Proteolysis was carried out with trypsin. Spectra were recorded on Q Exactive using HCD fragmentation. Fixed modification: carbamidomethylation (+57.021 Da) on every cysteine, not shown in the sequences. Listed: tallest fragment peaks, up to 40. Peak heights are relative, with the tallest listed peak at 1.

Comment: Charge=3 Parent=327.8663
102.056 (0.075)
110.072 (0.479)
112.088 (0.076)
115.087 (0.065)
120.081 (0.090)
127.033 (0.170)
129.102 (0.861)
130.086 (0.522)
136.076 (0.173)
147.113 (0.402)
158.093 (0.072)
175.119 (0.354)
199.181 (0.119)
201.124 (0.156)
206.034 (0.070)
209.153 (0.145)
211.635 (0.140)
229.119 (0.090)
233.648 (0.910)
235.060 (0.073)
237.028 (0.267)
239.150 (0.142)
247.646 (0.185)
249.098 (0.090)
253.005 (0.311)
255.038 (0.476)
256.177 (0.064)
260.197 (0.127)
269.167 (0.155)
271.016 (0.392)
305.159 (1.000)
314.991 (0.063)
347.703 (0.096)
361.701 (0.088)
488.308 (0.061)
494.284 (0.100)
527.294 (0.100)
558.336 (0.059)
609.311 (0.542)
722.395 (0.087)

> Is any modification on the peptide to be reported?
None.

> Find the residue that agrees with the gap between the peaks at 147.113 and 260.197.
Delta = 113.084; match: leucine or isoleucine (L/I) (residue mass 113.084).

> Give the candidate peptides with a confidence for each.
VRTHDLIK
ID confidence: very high

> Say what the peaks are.
305.159 (b5++) | 129.102 (y1-H2O) | 609.311 (b5) | 130.086 (y1-NH3) | 110.072 (H immonium) | 147.113 (y1) | 247.646 (b4++) | 201.124 (int. DL-CO) | 239.150 (b2-NH3) | 260.197 (y2) | 494.284 (b4) | 120.081 (b2-NH3++) | 229.119 (int. DL) | 361.701 (b6++) | 722.395 (b6) | 112.088 (R-NH3 immonium) | 256.177 (b2) | 488.308 (y4)